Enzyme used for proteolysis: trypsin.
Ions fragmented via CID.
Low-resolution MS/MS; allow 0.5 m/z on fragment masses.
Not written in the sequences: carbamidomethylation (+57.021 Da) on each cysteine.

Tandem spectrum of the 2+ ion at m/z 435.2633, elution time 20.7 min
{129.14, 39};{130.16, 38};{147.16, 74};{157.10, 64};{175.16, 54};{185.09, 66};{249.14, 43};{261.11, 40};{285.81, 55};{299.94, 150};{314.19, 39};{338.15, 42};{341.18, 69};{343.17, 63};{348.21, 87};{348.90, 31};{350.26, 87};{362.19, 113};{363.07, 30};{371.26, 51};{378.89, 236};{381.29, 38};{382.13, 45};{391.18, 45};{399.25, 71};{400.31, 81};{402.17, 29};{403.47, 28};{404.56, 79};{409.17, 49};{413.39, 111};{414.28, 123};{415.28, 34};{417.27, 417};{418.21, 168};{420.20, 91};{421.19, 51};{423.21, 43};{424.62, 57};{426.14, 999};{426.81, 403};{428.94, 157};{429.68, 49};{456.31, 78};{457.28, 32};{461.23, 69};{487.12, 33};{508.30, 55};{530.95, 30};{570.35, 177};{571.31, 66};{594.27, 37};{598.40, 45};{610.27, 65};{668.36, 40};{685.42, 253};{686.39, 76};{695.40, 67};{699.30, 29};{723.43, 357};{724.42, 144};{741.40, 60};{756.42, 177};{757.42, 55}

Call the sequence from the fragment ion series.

Precursor m/z 435.2633, charge 2+, neutral mass 868.512 Da.

y ladder as read from the C-terminus, with water plus a proton (19.018) as the base:
y1 147.16: +128.14 = K/Q
y? 414.28: +267.12 = residues left unassigned
y? 570.35: +156.07 = R
y? 685.42: +115.07 = D
y? 756.42: +71.00 = A
What remains between the final y ion and the whole peptide (MH+)? 113.10 = L/I

b ions, from the N-terminus, starting at a proton (1.007):
b2 185.09: +184.08 = a gap that could be A + L/I, or P + S
b4 456.31: +271.22 = a gap that could be D + R
b6 610.27: +153.96 = a gap that could be G + P
b7 723.43: +113.16 = L/I
The last b ion falls 128.08 short of MH+ minus water, which corresponds to K/Q

Combined: LADR(153.96 Da)L(K/Q). These steps give only the mass of each gap. Any L could be I.

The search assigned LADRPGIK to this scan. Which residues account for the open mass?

- PG: calculated 154.074, observed 153.96
Whole peptide: calculated 868.513 Da, measured 868.512.

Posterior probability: 0.99
Peaks accounted for: 129.14 = y1-H2O | 147.16 = y1 | 157.10 = a2 | 185.09 = b2 | 362.19 = b7++ | 378.89 = y7++ | 414.28 = y4 | 415.28 = y4 isotope | 426.14 = precursor-H2O++ | 456.31 = b4 | 457.28 = b4 isotope | 570.35 = y5 | 571.31 = y5 isotope | 610.27 = b6 | 668.36 = y6-NH3 | 685.42 = y6 | 686.39 = y6 isotope | 695.40 = a7 | 723.43 = b7 | 724.42 = b7 isotope | 756.42 = y7 | 757.42 = y7 isotope